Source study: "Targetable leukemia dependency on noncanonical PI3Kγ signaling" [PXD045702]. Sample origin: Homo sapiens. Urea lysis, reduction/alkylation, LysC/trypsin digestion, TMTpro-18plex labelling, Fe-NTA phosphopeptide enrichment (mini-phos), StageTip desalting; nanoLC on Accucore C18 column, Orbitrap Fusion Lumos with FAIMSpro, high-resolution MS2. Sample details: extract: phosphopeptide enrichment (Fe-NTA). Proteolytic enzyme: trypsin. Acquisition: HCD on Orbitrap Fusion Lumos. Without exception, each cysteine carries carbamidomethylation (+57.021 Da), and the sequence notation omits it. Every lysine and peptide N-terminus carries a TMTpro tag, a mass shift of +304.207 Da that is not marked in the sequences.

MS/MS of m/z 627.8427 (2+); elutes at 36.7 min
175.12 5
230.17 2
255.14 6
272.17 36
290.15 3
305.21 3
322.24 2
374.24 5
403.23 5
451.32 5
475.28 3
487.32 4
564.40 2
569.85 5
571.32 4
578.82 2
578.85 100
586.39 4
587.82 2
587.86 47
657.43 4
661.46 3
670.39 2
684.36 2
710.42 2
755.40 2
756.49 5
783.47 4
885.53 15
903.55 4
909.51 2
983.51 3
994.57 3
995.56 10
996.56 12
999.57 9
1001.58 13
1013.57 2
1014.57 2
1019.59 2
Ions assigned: y1+ +R at 175.12 | y2+ +P at 272.17 | y5+ +AVE at 571.32 | y6+ +V at 670.39 | y7+ +I at 783.47 | b3+ +S[Phospho]IV at 684.36 | b4+ +A at 755.40 | b6+ +VE at 983.51 | y2-NH3+ at 255.14 | b2-H3PO4+ at 487.32 | b3-H3PO4+ at 586.39 | b4-H3PO4+ at 657.43 | b5-H3PO4+ at 756.49 | b6-H3PO4+ at 885.53 | precursor-H3PO4++ at 578.85 | cleaved tag at 305.21
Candidate sequences:
  S[Phospho]IVAVEPR | 99%
PTMs: phosphorylation on S1; Formula: C46[13C]7H93N12[15N]2O18P; Theoretical neutral mass: 1253.6705 Da; Matched intensity: 57%; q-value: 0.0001; Observed mass: 1253.671 Da; Order taken from the database: V5-E6